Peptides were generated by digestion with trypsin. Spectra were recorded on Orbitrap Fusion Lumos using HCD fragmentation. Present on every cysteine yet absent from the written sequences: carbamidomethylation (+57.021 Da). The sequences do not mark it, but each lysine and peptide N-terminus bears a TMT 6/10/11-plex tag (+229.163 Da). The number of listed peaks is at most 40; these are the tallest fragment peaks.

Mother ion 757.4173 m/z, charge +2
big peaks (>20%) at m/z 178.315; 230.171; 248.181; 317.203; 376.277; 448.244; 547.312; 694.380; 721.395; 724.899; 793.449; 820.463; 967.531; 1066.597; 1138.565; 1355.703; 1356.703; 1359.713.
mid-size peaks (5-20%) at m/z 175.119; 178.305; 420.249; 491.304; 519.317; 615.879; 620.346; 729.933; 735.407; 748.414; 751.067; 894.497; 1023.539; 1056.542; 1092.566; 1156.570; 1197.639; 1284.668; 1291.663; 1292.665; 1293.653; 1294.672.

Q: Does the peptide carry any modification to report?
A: No modifications to list.

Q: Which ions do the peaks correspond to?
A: 376.277 y1 +K, 491.304 y2 +D, 620.346 y3 +E, 721.395 y4 +T, 820.463 y5 +V, 967.531 y6 +F, 1066.597 y7 +V, 1197.639 y8 +M, 317.203 b1 +S, 448.244 b2 +M, 547.312 b3 +V, 694.380 b4 +F, 793.449 b5 +V, 894.497 b6 +T, 1023.539 b7 +E, 1138.565 b8 +D, 420.249 a2, 519.317 a3, 748.414 precursor-H2O^2+, 230.171 intact tag

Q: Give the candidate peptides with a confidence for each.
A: SMVFVTEDK
How sure: 90%
Alternative assignments: none found

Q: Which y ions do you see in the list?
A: y1, y2, y3, y4, y5, y6, y7 and y8.

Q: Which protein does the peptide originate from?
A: Amidophosphoribosyltransferase 1, chloroplastic (ASE1, Q9SI61), residues 249 to 257; the same sequence is also encoded elsewhere (other genes: 4).

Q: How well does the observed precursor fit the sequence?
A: Referenced to the computed m/z of 757.4205, the error is -4.2 ppm.